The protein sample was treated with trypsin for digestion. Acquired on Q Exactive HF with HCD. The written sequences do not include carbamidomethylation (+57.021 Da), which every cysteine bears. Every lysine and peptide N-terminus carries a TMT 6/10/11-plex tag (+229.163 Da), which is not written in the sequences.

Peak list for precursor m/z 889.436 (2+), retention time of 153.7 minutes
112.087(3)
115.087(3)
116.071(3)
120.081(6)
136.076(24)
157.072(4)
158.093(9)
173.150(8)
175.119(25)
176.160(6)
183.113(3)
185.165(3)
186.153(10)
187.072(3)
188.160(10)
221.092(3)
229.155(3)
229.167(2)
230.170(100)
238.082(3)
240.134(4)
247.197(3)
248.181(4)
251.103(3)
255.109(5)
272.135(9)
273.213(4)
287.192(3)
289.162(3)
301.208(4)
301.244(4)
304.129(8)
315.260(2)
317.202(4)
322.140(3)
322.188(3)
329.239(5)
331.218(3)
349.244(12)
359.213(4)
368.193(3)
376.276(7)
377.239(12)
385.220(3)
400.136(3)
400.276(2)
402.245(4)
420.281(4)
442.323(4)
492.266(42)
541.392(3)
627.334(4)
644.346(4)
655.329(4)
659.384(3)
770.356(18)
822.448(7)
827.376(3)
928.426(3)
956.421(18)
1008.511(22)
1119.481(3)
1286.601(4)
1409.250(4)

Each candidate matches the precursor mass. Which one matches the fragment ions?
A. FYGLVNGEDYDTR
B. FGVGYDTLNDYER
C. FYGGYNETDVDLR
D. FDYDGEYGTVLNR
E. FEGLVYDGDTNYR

The peptide is FDYDGEYGTVLNR (D). How many b and y ions match? 2 for A, 2 for B, 2 for C, 14 for D and 2 for E.

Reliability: 99%
Ion assignments: R-17 immonium 112.09; F immonium 120.08; Y immonium 136.08; y1-17 158.09; y1 175.12; int GE 187.07; int YG 221.09; cleaved tag 230.17; y2-17 272.14; y2 289.16; int YGT-18 304.13; int YGT 322.14; a1 349.24; b1 377.24; y3-17 385.22; y3 402.25; b2 492.27; a3 627.33; b3 655.33; y6 659.38; b4 770.36; y7 822.45; b5 827.38; a6 928.43; b6 956.42; y9 1008.51; b7 1119.48; y11 1286.60